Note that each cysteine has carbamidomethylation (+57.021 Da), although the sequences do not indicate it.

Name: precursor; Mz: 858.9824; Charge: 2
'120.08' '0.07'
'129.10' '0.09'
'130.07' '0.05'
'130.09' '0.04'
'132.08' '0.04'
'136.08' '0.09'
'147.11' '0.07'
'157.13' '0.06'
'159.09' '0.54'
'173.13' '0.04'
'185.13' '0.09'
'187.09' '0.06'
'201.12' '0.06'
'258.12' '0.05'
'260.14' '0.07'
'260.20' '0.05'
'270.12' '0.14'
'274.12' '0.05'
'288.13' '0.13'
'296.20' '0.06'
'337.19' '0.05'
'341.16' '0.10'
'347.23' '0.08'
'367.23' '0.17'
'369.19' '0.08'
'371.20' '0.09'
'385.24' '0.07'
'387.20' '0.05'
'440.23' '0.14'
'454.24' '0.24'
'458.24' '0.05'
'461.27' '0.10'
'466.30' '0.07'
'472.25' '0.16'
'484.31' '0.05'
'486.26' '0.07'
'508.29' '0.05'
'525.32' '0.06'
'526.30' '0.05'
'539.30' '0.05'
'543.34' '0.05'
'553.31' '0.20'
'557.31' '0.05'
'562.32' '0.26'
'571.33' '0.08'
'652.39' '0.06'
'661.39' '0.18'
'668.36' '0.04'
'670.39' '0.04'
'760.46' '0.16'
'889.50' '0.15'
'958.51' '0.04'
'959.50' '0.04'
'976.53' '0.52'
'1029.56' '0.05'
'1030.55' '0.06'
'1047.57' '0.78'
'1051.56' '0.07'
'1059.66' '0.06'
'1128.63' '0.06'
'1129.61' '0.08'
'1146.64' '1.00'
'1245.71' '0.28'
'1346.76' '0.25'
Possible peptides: {"LAWTVVASEVVTNSLK": "secure"}
Theoretical neutral mass: 1715.9458 Da
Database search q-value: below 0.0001
Taxon: Mus musculus
Observed mass: 1715.950 Da
Order not fixed by the main ion series: L1-A2
Matched peaks: 129.10 y1-H2O, 130.09 y1-NH3, 147.11 y1, 157.13 a2, 159.09 immonium W, 173.13 int TV-CO, 185.13 b2, 201.12 int TV, 258.12 int AW, 260.14 int WT-CO, 260.20 y2, 270.12 int WT-H2O, 288.13 int WT, 347.23 y3, 371.20 b3, 454.24 b4-H2O, 458.24 int AWTV, 461.27 y4, 472.25 b4, 553.31 b5-H2O, 562.32 y5, 571.33 b5, 652.39 b6-H2O, 661.39 y6, 670.39 b6, 760.46 y7, 889.50 y8, 958.51 y9-H2O, 959.50 y9-NH3, 976.53 y9, 1029.56 y10-H2O, 1030.55 y10-NH3, 1047.57 y10, 1128.63 y11-H2O, 1129.61 y11-NH3, 1146.64 y11, 1245.71 y12, 1346.76 y13

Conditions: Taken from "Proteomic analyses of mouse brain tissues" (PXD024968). Species of origin: Mus musculus. The peptides come from proteins digested with trypsin. How were the spectra acquired? On Q Exactive HF, using HCD.